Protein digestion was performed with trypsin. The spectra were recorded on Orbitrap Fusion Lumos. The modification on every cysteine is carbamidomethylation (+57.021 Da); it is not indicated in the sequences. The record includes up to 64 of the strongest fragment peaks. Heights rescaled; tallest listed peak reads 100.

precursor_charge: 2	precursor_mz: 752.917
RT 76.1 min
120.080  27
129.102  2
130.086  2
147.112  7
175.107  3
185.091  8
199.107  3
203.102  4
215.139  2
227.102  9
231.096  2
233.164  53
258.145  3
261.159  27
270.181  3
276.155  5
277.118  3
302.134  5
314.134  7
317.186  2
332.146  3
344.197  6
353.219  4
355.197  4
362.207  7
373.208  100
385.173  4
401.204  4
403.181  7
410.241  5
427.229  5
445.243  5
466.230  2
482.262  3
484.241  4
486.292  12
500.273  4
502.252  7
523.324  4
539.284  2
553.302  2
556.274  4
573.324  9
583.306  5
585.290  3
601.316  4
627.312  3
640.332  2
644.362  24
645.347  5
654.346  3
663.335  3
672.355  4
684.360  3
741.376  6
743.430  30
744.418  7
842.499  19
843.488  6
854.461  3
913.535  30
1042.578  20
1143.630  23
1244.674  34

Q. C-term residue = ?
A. The residue is lysine (K).

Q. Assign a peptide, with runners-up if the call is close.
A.
* FLTTEAVVASIPEK [99%]

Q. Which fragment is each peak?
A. 373.21 is y3 | 233.16 is a2 | 1244.67 is y12 | 913.54 is y9 | 743.43 is y7 | 120.08 is imm(F) | 261.16 is b2 | 644.36 is y6 | 1143.63 is y11 | 1042.58 is y10 | 842.50 is y8 | 486.29 is y4 | 227.10 is internal PE | 573.32 is y5 | 185.09 is internal TT-H2O | 362.21 is b3 | 314.13 is internal TTE-H2O | 403.18 is internal TTEA | 147.11 is y1 | 344.20 is b3-H2O | 302.13 is internal TEA | 445.24 is b4-H2O | 276.16 is y2 | 203.10 is internal TT | 355.20 is y3-H2O | 401.20 is internal TEAV | 175.11 is internal TT-CO | 258.15 is y2-H2O | 199.11 is internal PE-CO | 270.18 is internal AVV | 663.34 is b6 | 332.15 is internal TTE | 215.14 is internal LT | 231.10 is internal TE | 130.09 is y1-NH3 | 129.10 is y1-H2O

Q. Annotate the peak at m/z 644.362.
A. The ion y6 accounts for m/z 644.362: the last 6 residues (ASIPEK), charge 1+.